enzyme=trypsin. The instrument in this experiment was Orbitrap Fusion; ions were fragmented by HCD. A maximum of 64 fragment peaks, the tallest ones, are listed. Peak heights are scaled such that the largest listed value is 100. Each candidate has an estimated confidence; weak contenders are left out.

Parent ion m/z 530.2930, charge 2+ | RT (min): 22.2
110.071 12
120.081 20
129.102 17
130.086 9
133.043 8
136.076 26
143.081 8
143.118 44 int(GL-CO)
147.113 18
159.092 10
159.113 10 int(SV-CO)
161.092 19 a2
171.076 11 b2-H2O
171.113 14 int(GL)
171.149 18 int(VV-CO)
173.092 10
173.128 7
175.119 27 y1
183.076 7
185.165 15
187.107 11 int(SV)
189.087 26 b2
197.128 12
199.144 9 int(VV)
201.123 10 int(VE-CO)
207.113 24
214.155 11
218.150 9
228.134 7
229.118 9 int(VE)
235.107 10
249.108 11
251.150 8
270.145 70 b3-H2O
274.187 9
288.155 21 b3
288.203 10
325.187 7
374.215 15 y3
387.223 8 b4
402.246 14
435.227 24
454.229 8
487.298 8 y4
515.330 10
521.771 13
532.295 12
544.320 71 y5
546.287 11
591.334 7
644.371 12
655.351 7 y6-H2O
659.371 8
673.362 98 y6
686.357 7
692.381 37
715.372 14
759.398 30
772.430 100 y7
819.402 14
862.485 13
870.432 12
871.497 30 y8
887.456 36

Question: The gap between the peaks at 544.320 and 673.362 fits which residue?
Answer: Difference 129.042, in line with glutamate (E) (residue mass 129.043).

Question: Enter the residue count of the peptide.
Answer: Peptide length = 10 residues.

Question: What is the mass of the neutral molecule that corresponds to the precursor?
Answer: The m/z less the proton mass (1.00728), all multiplied by 2, is 1058.571 Da.

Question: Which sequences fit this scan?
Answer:
  TSVVEGLAQR | 0.99

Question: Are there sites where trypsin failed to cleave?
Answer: Missed cleavages: none.